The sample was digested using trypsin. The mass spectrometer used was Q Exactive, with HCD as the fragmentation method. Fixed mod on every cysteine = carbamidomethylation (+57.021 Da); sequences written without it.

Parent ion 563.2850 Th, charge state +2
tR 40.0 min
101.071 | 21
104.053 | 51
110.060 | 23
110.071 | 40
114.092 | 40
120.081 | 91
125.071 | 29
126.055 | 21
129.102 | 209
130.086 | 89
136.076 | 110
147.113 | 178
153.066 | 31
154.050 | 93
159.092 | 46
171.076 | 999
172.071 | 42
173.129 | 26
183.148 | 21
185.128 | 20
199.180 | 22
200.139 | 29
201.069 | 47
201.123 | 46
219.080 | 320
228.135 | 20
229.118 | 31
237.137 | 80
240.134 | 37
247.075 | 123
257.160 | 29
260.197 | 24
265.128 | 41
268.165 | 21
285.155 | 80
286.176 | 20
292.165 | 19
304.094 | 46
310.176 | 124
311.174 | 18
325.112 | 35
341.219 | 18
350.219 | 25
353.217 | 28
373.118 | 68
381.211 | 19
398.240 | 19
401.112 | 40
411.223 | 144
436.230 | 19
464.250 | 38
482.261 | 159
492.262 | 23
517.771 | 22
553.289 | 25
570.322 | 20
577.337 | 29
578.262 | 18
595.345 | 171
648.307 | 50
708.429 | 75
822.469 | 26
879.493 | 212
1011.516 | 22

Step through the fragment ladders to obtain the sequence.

The precursor at m/z 563.2850 with charge 2+ has a neutral mass of 1124.555 Da.

y series, C-terminal end first, starting from the mass of water plus a proton (19.018):
y1 147.113: +128.095 = K
y2 310.176: +163.063 = Y
y3 411.223: +101.047 = T
y4 482.261: +71.038 = A
y5 595.345: +113.084 = L/I
y6 708.429: +113.084 = L/I
y7 822.469: +114.040 = N
y8 879.493: +57.024 = G
Step from the final y ion to the whole peptide (MH+): 246.07 = maybe D + M; order not shown

Reading from the N-terminal end, the b series starts at a proton (1.007):
b2 247.075: +246.068 = maybe D + M; order not shown
b3 304.094: +57.019 = G

These steps get as far as [gap 246.068]GNLLATYK, leaving the gaps open. Read L as L or I.

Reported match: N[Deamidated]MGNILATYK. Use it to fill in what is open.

246.068: N[Deamidated]M, 246.067 by calculation
Peptide mass: 1124.554 Da (calculated).

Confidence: 98%
Annotated peaks: 147.113 y1, 310.176 y2, 411.223 y3, 482.261 y4, 595.345 y5, 708.429 y6, 822.469 y7, 879.493 y8, 247.075 b2, 304.094 b3, 129.102 y1-H2O, 130.086 y1-NH3, 292.165 y2-H2O, 464.250 y4-H2O, 577.337 y5-H2O, 401.112 b4-NH3, 219.080 a2, 172.071 int. GN, 185.128 int. LA, 200.139 int. NI-CO, 228.135 int. NI, 268.165 int. LAT-H2O, 285.155 int. GNI, 286.176 int. LAT, 341.219 int. NIL, 398.240 int. GNIL, 104.053 imm. M, 136.076 imm. Y